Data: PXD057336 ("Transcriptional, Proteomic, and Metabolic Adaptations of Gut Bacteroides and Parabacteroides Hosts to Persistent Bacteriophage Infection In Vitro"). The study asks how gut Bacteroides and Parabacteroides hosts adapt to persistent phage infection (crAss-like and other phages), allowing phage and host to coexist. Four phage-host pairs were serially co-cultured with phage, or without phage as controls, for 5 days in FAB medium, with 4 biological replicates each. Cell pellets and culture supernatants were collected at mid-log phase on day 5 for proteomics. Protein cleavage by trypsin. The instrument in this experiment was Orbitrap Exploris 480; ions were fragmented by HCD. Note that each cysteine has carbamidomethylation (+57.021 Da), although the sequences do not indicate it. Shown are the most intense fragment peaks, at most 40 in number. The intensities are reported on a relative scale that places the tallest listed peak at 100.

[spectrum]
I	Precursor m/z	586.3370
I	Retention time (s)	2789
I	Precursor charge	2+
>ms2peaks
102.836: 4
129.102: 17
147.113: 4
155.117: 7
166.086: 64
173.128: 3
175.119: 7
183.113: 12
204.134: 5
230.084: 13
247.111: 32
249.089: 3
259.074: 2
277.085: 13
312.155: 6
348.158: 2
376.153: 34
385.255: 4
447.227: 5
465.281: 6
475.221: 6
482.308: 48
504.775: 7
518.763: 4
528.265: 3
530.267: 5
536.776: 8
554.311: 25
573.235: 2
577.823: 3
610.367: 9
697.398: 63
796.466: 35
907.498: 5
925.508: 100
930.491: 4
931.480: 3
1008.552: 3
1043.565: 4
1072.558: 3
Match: KLDEAIQAVGK
Estimated confidence: 0.90
Share of listed intensity explained: 8% | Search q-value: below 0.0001 | Neutral mass: 1170.659 Da
Fragment annotation: 147.113 y1; 204.134 y2; 930.491 y9; 1043.565 y10; 129.102 y1-H2O; 1008.552 b10-NH3; 504.775 b10-NH3^2; 577.823 parent-NH3^2
Apparently also in the isolation window: VM[Oxidation]EVSQPPIR, 2+, precursor 586.31. Ions: 175.119 y1; 247.111 b2; 376.153 b3; 385.255 y3; 475.221 b4; 482.308 y4; 610.367 y5; 697.398 y6; 796.466 y7; 925.508 y8